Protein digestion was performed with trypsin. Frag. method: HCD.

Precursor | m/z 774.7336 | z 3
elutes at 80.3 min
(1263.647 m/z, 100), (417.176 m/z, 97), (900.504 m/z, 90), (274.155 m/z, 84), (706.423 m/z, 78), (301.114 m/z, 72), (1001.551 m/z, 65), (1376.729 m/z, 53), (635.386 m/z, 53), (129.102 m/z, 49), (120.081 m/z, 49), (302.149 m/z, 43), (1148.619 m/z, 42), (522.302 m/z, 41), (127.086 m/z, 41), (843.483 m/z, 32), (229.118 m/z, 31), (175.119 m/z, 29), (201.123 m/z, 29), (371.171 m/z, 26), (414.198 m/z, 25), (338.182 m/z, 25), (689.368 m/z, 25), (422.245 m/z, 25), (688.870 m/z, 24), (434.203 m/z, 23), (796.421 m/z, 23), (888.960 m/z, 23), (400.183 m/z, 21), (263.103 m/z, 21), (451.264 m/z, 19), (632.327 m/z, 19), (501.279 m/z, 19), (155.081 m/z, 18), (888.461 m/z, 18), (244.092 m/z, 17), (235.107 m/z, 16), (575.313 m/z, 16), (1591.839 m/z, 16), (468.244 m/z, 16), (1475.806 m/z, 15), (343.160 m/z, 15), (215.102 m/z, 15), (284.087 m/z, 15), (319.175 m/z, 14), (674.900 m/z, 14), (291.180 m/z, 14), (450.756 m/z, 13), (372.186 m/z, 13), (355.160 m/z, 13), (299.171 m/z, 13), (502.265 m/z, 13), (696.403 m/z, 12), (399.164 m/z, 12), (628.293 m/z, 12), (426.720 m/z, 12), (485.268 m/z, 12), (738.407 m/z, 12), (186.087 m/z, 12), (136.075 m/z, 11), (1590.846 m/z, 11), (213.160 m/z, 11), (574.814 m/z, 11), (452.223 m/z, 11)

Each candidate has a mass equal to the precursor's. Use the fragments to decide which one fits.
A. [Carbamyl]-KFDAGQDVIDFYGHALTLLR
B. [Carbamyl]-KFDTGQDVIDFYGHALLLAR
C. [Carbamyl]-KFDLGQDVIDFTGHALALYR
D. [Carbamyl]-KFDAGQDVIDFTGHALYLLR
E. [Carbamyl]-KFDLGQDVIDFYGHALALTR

C fits best.

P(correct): 99%
Assignments:
- 120.08: imm. F
- 136.08: imm. Y
- 175.12: y1
- 186.09: internal-GQ
- 201.12: internal-DL-28
- 213.16: internal-VI
- 215.10: internal-DV
- 229.12: internal-DL
- 235.11: internal-FD-28
- 244.09: internal-QD
- 263.10: internal-FD
- 291.18: a2
- 299.17: internal-LGQ
- 301.11: internal-GQD
- 302.15: b2-17
- 319.18: b2
- 338.18: y2
- 343.16: internal-QDV
- 400.18: internal-GQDV
- 414.20: internal-DLGQ
- 417.18: b3-17
- 422.25: y7^2
- 434.20: b3
- 450.76: y8^2
- 451.26: y3
- 501.28: y9^2
- 522.30: y4
- 574.81: y10^2
- 632.33: y11^2
- 635.39: y5
- 688.87: y12^2
- 689.37: y12^2 M+1
- 706.42: y6
- 738.41: y13^2
- 843.48: y7
- 888.46: y16^2
- 888.96: y16^2 M+1
- 900.50: y8
- 1001.55: y9
- 1148.62: y10
- 1263.65: y11
- 1376.73: y12
- 1475.81: y13